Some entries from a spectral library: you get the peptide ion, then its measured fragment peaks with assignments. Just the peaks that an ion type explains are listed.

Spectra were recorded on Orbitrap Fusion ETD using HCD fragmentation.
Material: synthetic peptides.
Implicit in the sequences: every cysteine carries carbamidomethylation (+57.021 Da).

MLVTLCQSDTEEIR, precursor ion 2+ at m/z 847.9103
<104.0528, 45> "Imm-M"
<133.0431, 40> "Imm-C(cam)"
<173.1288, 17> "VT-CO internal"
<175.1189, 108> "y1"
<187.1442, 48> "TL-CO internal"
<201.1235, 104> "VT internal"
<213.1606, 14> "LV internal"
<215.1392, 36> "TL internal"
<217.1369, 535> "a2"
<245.1319, 800> "b2"
<274.1218, 16> "LC internal"
<288.2025, 133> "y2"
<289.0951, 37> "CQ internal"
<296.1977, 112> "LVT-H2O internal"
<314.2092, 64> "LVT internal"
<344.2007, 183> "b3"
<375.1697, 16> "TLC internal"
<417.2489, 85> "y3"
<427.2373, 190> "b4-H2O"
<427.2937, 17> "LVTL internal"
<445.2487, 144> "b4"
<530.3358, 37> "a5"
<540.3204, 82> "b5-H2O"
<546.2897, 31> "y4"
<558.3315, 52> "b5"
<560.2402, 45> "y9-H2O(2+)"
<560.7363, 68> "y9-NH3(2+)"
<569.2455, 121> "y9(2+)"
<625.7905, 36> "y10(2+)"
<647.3418, 159> "y5"
<676.3143, 37> "y11(2+)"
<716.8431, 33> "y12-H2O(2+)"
<725.8483, 36> "y12(2+)"
<762.3647, 128> "y6"
<831.3813, 10> "y7-H2O"
<838.9139, 68> "precursor-H2O(2+)"
<839.4046, 60> "precursor-NH3(2+)"
<959.4376, 43> "y8-H2O"
<960.4317, 76> "y8-NH3"
<977.4536, 376> "y8"
<1119.4646, 33> "y9-H2O"
<1120.4492, 76> "y9-NH3"
<1137.4850, 1000> "y9"
<1233.5532, 14> "y10-NH3"
<1250.5668, 386> "y10"
<1333.5979, 19> "y11-H2O"
<1351.6183, 579> "y11"
<1450.6848, 153> "y12"
Match confidence: secure

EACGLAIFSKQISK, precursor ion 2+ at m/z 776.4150
<102.0548, 28> "a1"
<129.1023, 223> "y1-H2O"
<130.0865, 42> "y1-NH3"
<133.0431, 255> "Imm-C(cam)"
<147.1125, 140> "y1"
<173.0917, 103> "a2"
<183.0773, 62> "b2-H2O"
<201.0866, 78> "b2"
<216.1337, 72> "y2-H2O"
<218.0582, 74> "CG internal"
<234.1447, 455> "y2"
<331.1431, 203> "CGL internal"
<343.1077, 229> "b3-H2O"
<344.1978, 84> "SKQ internal"
<347.2279, 125> "y3"
<361.1161, 196> "b3"
<400.1281, 312> "b4-H2O"
<402.1813, 198> "ACGL internal"
<418.1407, 174> "b4"
<457.2773, 85> "y4-H2O"
<458.2643, 37> "y4-NH3"
<475.2903, 176> "y4"
<503.2272, 222> "a5"
<511.3046, 66> "y9(2+)"
<513.2125, 252> "b5-H2O"
<531.2206, 171> "b5"
<574.2665, 75> "a6"
<584.2479, 272> "b6-H2O"
<596.3547, 89> "y11(2+)"
<602.2623, 288> "b6"
<603.3813, 107> "y5"
<667.8577, 32> "y12-NH3(2+)"
<676.3746, 658> "y12(2+)"
<687.3477, 33> "a7"
<690.4136, 322> "y6"
<697.3287, 86> "b7-H2O"
<711.8956, 146> "y13(2+)"
<715.3443, 87> "b7"
<767.4072, 912> "precursor-H2O(2+)"
<819.4690, 31> "y7-H2O"
<837.4819, 838> "y7"
<950.5694, 739> "y8"
<1003.6027, 33> "y9-H2O"
<1021.6046, 1000> "y9"
<1134.6881, 161> "y10"
<1187.5874, 32> "b11-H2O"
<1191.7173, 360> "y11"
<1205.6040, 120> "b11"
<1318.6882, 91> "b12"
<1351.7290, 69> "y12"
Match confidence: secure

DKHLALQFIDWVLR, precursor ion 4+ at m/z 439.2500
<120.0810, 723> "Imm-F"
<159.0915, 436> "Imm-W"
<175.1185, 348> "y1"
<213.1591, 97> "VL internal"
<229.1177, 72> "ID internal"
<233.1654, 118> "FI-CO internal"
<242.1489, 56> "LQ internal"
<261.1612, 75> "FI internal"
<278.6639, 72> "y4-NH3(2+)"
<288.2024, 785> "y2"
<387.2705, 580> "y3"
<395.2161, 82> "b7-NH3(2+)"
<399.2327, 84> "WVL internal"
<403.7292, 313> "b7(2+)"
<468.7516, 118> "b8-NH3(2+)"
<477.2643, 310> "b8(2+)"
<573.3515, 728> "y4"
<591.3191, 72> "b10(2+)"
<678.3973, 99> "b6"
<688.3723, 1000> "y5"
<806.4525, 228> "b7"
Match confidence: secure

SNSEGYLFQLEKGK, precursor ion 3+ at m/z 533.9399
<101.0710, 71> "Imm-Q"
<102.0554, 40> "Imm-E"
<120.0809, 418> "Imm-F"
<129.1023, 201> "y1-H2O"
<136.0758, 193> "Imm-Y"
<147.1129, 77> "y1"
<174.0874, 142> "a2"
<184.0724, 44> "b2-H2O"
<185.0558, 328> "b2-NH3"
<189.0869, 151> "SE-CO internal"
<193.0970, 154> "GY-CO internal"
<199.0715, 37> "SE-H2O internal"
<202.0822, 699> "b2"
<204.1342, 225> "y2"
<217.0819, 177> "SE internal"
<221.0919, 178> "GY internal"
<233.1649, 56> "LF-CO internal"
<256.0933, 51> "SEG-H2O internal"
<261.1598, 46> "LF internal"
<271.1045, 56> "b3-H2O"
<272.0870, 104> "b3-NH3"
<274.1034, 177> "SEG internal"
<276.1336, 77> "FQ internal"
<289.1145, 99> "b3"
<314.2192, 38> "y3-H2O"
<332.2290, 323> "y3"
<334.1747, 139> "GYL internal"
<342.7060, 49> "y6-H2O(2+)"
<343.1999, 83> "y6-NH3(2+)"
<350.1344, 54> "EGY internal"
<351.7119, 37> "y6(2+)"
<389.2176, 74> "LFQ internal"
<401.1305, 71> "b4-NH3"
<425.2452, 178> "y7(2+)"
<437.1661, 92> "SEGY internal"
<443.2617, 71> "y4-H2O"
<461.2731, 272> "y4"
<481.7870, 281> "y8(2+)"
<518.2636, 45> "FQLE internal"
<527.9369, 51> "precursor-H2O(3+)"
<528.2677, 89> "precursor-NH3(3+)"
<556.3494, 44> "y5-H2O"
<563.3180, 146> "y9(2+)"
<574.3567, 481> "y5"
<583.3204, 45> "y10-NH3(2+)"
<591.8298, 1000> "y10(2+)"
<620.2281, 56> "b6-H2O"
<621.2191, 64> "b6-NH3"
<656.3524, 205> "y11(2+)"
<684.4061, 86> "y6-H2O"
<685.3911, 257> "y6-NH3"
<690.8642, 83> "y12-H2O(2+)"
<699.8666, 724> "y12(2+)"
<702.4147, 402> "y6"
<733.3112, 51> "b7-H2O"
<734.2982, 89> "b7-NH3"
<748.3765, 135> "y13-NH3(2+)"
<756.8911, 77> "y13(2+)"
<757.3893, 81> "y13(2+) isotope"
<849.4829, 716> "y7"
<962.5648, 319> "y8"
<1125.6277, 38> "y9"
<1182.6523, 121> "y10"
Match confidence: secure

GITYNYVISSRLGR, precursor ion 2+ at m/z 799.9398
<112.0868, 39> "Imm-R-NH3"
<136.0757, 126> "Imm-Y"
<143.1182, 136> "a2"
<171.1134, 97> "b2"
<173.1290, 20> "IS-CO internal"
<175.1191, 272> "y1"
<201.1240, 19> "IS internal"
<232.1400, 56> "y2"
<237.1236, 47> "TY-CO internal"
<254.1499, 76> "b3-H2O"
<265.1183, 19> "TY internal"
<272.1606, 199> "b3"
<278.1142, 44> "YN internal"
<345.2248, 58> "y3"
<379.1631, 46> "TYN internal"
<417.2147, 74> "b4-H2O"
<525.8082, 84> "y9(2+)"
<532.2447, 73> "b5-NH3"
<542.2231, 44> "TYNY internal"
<549.2701, 48> "b5"
<574.3203, 42> "y10-NH3(2+)"
<582.8281, 103> "y10(2+)"
<583.3373, 33> "y10(2+) isotope"
<658.3616, 198> "y6-NH3"
<664.3608, 174> "y11(2+)"
<675.3880, 94> "y6"
<676.4024, 19> "y6 isotope"
<684.3368, 18> "a6"
<695.3104, 51> "b6-NH3"
<706.3837, 45> "y12-NH3(2+)"
<712.3325, 41> "b6"
<714.8834, 312> "y12(2+)"
<788.4787, 135> "y7"
<790.9313, 605> "precursor-H2O(2+)"
<791.4267, 1000> "precursor-NH3(2+)"
<793.3906, 18> "b7-H2O"
<794.3851, 45> "b7-NH3"
<811.4075, 51> "b7"
<870.5130, 237> "y8-NH3"
<887.5499, 117> "y8"
<924.4899, 43> "b8"
<1033.5729, 107> "y9-NH3"
<1034.5890, 54> "y9-NH3 isotope"
<1050.6049, 87> "y9"
<1147.6267, 133> "y10-NH3"
<1164.6508, 93> "y10"
<1254.6530, 40> "b11"
<1310.6826, 50> "y11-NH3"
<1411.7433, 41> "y12-NH3"
<1424.7693, 88> "b13"
Match confidence: secure

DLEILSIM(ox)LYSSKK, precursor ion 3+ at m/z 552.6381
<102.0549, 34> "Imm-E"
<129.1025, 231> "y1-H2O"
<130.0861, 38> "y1-NH3"
<136.0755, 96> "Imm-Y"
<147.1127, 171> "y1"
<201.1233, 1000> "a2"
<229.1180, 248> "b2"
<358.1623, 90> "b3"
<443.2438, 36> "EILS internal"
<449.2713, 43> "y4"
<493.2764, 88> "y8(2+)"
<536.7911, 174> "y9(2+)"
<561.3356, 45> "y10-CH4SO(2+)"
<593.3301, 344> "y10(2+)"
<612.3381, 86> "y5"
<649.8715, 189> "y11(2+)"
<682.3987, 81> "y12-CH4SO(2+)"
<705.3867, 138> "y12-H2O(2+)"
<714.3959, 279> "y12(2+)"
<725.4203, 80> "y6"
<808.4642, 36> "y7-CH4SO"
<872.4609, 138> "y7"
<931.4743, 121> "b8"
<985.5483, 39> "y8"
<986.5350, 33> "y8 isotope"
<1044.5641, 128> "b9"
<1072.5685, 173> "y9"
<1185.6620, 37> "y10"
Match confidence: secure